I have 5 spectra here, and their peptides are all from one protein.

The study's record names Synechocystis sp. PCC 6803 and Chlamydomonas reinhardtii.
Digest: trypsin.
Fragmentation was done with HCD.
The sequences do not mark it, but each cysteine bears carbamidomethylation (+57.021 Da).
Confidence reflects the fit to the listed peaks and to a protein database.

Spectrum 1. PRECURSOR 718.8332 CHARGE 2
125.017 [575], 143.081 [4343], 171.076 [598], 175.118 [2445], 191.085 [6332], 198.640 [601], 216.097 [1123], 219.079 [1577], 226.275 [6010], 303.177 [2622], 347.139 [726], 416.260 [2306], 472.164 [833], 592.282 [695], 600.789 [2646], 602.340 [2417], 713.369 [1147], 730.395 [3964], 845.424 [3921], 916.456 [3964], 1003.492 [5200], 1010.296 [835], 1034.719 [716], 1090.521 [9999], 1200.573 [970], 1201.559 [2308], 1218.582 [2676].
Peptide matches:
1) SMQSSADQWLQR (99%)
Ion assignments:
y(1) 175.118
y(2) 303.177
y(3) 416.260
y(4) 602.340
y(5) 730.395
y(6) 845.424
y(7) 916.456
y(8) 1003.492
y(9) 1090.521
y(10) 1218.582
b(2) 219.079
b(3) 347.139
y(5)-NH3 713.369
y(10)-H2O 1200.573
y(10)-NH3 1201.559
y(10)-H2O(2+) 600.789
a(2) 191.085
int(QS) 216.097

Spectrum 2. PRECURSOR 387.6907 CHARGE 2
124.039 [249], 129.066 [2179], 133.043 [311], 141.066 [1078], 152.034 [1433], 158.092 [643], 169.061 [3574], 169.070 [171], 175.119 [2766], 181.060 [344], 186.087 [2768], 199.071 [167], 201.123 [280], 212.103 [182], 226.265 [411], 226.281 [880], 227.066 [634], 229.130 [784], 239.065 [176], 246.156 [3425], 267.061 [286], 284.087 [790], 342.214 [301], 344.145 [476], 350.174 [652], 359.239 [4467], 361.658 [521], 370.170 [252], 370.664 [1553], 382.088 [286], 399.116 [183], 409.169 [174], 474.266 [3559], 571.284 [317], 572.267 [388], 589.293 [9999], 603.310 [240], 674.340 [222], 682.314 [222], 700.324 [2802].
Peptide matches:
1) GQDDLAR (99%)
Ion assignments:
y(1) 175.119
y(2) 246.156
y(3) 359.239
y(4) 474.266
y(5) 589.293
b(2) 186.087
y(2)-NH3 229.130
y(3)-NH3 342.214
y(5)-H2O 571.284
y(5)-NH3 572.267
y(6)-NH3 700.324
y(6)-H2O(2+) 350.174
b(2)-NH3 169.061
b(3)-NH3 284.087
b(4)-NH3 399.116
a(2) 158.092
int(DDL) 344.145

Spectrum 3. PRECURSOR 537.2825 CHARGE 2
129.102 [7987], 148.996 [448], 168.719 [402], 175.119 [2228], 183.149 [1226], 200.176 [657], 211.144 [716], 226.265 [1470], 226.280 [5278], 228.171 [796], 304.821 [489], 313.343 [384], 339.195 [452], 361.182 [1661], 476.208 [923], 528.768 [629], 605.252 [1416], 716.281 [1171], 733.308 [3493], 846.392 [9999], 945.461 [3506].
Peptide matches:
1) KVLQEDADR (99%)
Ion assignments:
y(1) 175.119
y(3) 361.182
y(4) 476.208
y(5) 605.252
y(6) 733.308
y(7) 846.392
y(8) 945.461
b(2) 228.171
y(6)-NH3 716.281
b(2)-NH3 211.144
a(2) 200.176
p-NH3(2+) 528.768

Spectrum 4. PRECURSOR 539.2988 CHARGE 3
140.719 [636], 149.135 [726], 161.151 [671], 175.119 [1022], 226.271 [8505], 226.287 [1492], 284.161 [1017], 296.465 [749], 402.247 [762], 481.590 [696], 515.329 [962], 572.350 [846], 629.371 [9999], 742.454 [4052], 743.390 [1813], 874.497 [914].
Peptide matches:
1) TSLALQEMIGGLQVR (99%)
Ion assignments:
y(1) 175.119
y(3) 402.247
y(4) 515.329
y(5) 572.350
y(6) 629.371
y(7) 742.454
b(7) 743.390
b(3)-H2O 284.161

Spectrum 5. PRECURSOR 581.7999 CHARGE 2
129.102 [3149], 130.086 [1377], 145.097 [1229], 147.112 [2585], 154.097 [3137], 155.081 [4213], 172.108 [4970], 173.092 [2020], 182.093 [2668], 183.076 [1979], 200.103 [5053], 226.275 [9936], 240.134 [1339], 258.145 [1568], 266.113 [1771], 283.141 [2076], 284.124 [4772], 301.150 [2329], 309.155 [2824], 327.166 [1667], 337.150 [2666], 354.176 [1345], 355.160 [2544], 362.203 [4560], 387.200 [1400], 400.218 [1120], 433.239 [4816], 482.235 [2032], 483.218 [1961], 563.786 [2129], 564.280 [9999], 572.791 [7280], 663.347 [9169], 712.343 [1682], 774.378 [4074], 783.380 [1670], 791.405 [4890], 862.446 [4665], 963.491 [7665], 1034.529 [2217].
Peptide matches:
1) QATAQVMASQK (99%)
Ion assignments:
y(1) 147.112
y(3) 362.203
y(4) 433.239
y(5) 564.280
y(6) 663.347
y(7) 791.405
y(8) 862.446
y(9) 963.491
y(10) 1034.529
b(2) 200.103
b(3) 301.150
y(1)-H2O 129.102
y(1)-NH3 130.086
y(2)-NH3 258.145
y(7)-NH3 774.378
y(7)-H2O(2+) 387.200
b(2)-H2O 182.093
b(2)-NH3 183.076
b(3)-H2O 283.141
b(3)-NH3 284.124
b(4)-H2O 354.176
b(4)-NH3 355.160
b(5)-H2O 482.235
b(5)-NH3 483.218
b(7)-H2O 712.343
b(8)-H2O 783.380
a(2) 172.108
p-H2O(2+) 572.791
int(AT-CO) 145.097
int(AT-H2O) 155.081
int(AT) 173.092
int(TAQV) 400.218

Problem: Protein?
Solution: Uncharacterized protein (CHLRE_11g468050v5, A0A2K3D836, Chlamydomonas reinhardtii).

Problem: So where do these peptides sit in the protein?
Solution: QATAQVMASQK (168-178), SMQSSADQWLQR (186-197), GQDDLAR (205-211), KVLQEDADR (218-226), TSLALQEMIGGLQVR (271-285).

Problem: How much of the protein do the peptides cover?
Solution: Together they cover 54 out of 394 residues (14%).